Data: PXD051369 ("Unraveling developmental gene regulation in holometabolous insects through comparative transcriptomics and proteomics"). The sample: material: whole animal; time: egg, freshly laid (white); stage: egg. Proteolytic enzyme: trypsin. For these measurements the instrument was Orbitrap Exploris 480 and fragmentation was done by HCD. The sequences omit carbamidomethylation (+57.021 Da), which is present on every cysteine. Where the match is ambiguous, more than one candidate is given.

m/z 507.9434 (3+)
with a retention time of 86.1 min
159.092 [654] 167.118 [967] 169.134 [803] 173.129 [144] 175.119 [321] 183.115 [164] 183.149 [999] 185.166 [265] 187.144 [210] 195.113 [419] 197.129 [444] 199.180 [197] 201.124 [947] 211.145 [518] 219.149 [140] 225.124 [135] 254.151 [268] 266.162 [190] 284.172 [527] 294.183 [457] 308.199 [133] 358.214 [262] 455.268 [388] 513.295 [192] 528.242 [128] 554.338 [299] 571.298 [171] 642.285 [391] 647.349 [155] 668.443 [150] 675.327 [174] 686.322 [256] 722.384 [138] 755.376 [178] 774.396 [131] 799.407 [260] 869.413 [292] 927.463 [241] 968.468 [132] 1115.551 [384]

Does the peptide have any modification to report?
None.

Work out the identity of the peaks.
169.13 = a2+, 197.13 = b2+, 266.16 = y2-H2O+, 284.17 = y2+, 294.18 = b3+, 308.20 = int. PPI, 358.21 = int. PIF, 455.27 = int. PPIF, 528.24 = y4+, 554.34 = b5+, 642.29 = y5+, 755.38 = y6+, 869.41 = y7+, 968.47 = y8+, 1115.55 = y9+

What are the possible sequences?
VPPIFVNLNEDHK
Probability correct: 90%

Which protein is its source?
NAD(P)-binding domain-containing protein (A0A8R2R8H8), residues 119 to 131.